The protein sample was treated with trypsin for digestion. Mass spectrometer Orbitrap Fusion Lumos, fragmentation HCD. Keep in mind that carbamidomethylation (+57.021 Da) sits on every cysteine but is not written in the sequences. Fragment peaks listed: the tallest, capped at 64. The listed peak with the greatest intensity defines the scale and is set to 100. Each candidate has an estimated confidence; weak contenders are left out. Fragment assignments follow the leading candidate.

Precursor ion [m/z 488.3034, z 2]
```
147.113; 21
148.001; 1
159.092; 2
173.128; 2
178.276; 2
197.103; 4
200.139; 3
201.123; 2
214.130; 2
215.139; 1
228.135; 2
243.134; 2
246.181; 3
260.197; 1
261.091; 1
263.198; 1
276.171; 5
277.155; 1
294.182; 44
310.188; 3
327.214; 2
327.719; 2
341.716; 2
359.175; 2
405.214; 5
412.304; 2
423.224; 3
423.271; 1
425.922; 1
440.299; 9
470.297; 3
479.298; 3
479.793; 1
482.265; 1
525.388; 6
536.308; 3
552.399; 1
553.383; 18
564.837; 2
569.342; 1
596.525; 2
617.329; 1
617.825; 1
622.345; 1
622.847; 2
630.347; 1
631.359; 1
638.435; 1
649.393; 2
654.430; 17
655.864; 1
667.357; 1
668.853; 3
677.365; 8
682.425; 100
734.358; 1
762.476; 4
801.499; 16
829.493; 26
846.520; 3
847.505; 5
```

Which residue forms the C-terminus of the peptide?
Lysine, written K.

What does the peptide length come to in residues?
The peptide is 8 residues long.

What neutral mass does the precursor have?
Taking the proton mass 1.00728 off the m/z and then multiplying by 2 gives 974.592 Da.

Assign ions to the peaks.
147.113	y1
197.103	b2-NH3
214.130	b2
215.139	int(IE-CO)
243.134	int(IE)
276.171	y2-H2O
277.155	y2-NH3
294.182	y2
310.188	b3-NH3
327.214	b3
341.716	b6++
405.214	y3-H2O
412.304	a4
423.224	y3
423.271	b4-NH3
440.299	b4
479.298	precursor-H2O++
479.793	precursor-NH3++
525.388	a5
536.308	y4
553.383	b5
649.393	y5
654.430	a6
682.425	b6
762.476	y6
801.499	a7
829.493	b7

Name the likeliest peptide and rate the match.
GRLIIEFK 99%

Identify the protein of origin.
DnaJ homolog subfamily A member 1 (DNAJA1, P31689, Homo sapiens), residues 318 to 325 (shared; other genes: 1).